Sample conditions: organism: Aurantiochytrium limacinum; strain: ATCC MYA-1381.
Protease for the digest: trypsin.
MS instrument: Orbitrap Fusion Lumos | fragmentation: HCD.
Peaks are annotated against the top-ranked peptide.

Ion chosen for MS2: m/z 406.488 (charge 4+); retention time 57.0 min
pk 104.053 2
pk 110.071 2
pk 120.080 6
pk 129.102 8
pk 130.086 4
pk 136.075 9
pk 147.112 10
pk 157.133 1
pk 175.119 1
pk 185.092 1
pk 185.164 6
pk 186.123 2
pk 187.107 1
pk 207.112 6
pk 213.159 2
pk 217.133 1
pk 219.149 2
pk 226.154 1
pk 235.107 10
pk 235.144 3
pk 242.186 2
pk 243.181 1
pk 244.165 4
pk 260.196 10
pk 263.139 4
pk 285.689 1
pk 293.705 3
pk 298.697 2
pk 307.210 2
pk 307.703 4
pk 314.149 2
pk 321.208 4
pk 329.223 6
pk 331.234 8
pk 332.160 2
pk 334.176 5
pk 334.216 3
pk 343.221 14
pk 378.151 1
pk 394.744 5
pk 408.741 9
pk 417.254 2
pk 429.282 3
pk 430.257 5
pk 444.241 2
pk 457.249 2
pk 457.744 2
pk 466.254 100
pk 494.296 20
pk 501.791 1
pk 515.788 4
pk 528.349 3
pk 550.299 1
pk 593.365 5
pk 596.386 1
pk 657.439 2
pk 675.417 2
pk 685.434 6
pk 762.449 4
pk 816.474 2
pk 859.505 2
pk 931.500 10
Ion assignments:
y1 +K: 147.112
y2 +L: 260.196
y3 +A: 331.234
y4 +Y: 494.296
y5 +V: 593.365
b5++: 307.703
b6 +A: 685.434
b6++: 343.221
b7 +M: 816.474
b7++: 408.741
b8 +D: 931.500
b8++: 466.254
b9++ +V: 515.788
y1-H2O: 129.102
y1-NH3: 130.086
y2-H2O: 242.186
b5-H2O: 596.386
b5-H2O++: 298.697
b6-H2O++: 334.216
b8-H2O++: 457.249
b8-NH3++: 457.744
a6: 657.439
internal YA-CO: 207.112
internal K[Methyl]T-H2O: 226.154
internal YA: 235.107
internal VY-CO: 235.144
internal K[Methyl]T: 244.165
internal VY: 263.139
internal VYA: 334.176
Imm-M: 104.053
Imm-Y: 136.075
Interpretation: R[Methyl]K[Methyl]TVTAMDVVYALK 85%
Modifications: methylation on R1 and methylation on K2
Theoretical neutral mass: 1621.9225 Da
Explained intensity: 78%
Bond coverage: 9 of 13
Neutral mass: 1621.923 Da
Order taken from the database: R1-T5